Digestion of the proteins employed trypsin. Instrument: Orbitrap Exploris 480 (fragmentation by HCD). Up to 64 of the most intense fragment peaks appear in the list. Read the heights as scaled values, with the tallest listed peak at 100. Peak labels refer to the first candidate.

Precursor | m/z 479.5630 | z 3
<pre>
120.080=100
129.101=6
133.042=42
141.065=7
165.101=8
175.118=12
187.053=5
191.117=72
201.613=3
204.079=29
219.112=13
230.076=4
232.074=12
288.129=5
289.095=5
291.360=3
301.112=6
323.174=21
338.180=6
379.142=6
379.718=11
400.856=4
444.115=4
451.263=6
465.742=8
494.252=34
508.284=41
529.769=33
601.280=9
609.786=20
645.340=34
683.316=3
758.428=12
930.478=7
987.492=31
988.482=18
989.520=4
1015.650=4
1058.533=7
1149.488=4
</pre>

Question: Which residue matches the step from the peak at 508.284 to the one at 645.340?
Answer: Peak-to-peak difference 137.056; matches histidine (H), residue mass 137.059.

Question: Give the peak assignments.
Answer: 120.080 imm(F), 133.042 imm(C(cam)), 175.118 y1, 191.117 a2, 204.079 internal-C[Carbamidomethyl]A-CO, 219.112 b2, 230.076 internal-GGD, 232.074 internal-C[Carbamidomethyl]A, 289.095 internal-C[Carbamidomethyl]AG, 301.112 internal-AGGD, 323.174 y5(2+), 338.180 y2, 379.142 b3, 379.718 y6(2+), 451.263 y3, 465.742 y8(2+), 494.252 y9(2+), 508.284 y4, 529.769 y10(2+), 601.280 y11-NH3(2+), 609.786 y11(2+), 645.340 y5, 683.316 y12(2+), 758.428 y6, 930.478 y8, 987.492 y9, 1058.533 y10

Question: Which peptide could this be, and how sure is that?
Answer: AFC[Carbamidomethyl]AGGDLHGLYR, confident

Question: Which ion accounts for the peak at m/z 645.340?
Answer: The m/z 645.340 peak is y5, meaning the last 5 residues (HGLYR), charge 1+.

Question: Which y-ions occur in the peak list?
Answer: y1, y2, y3, y4, y5, y6, y8, y9, y10, y11 and y12.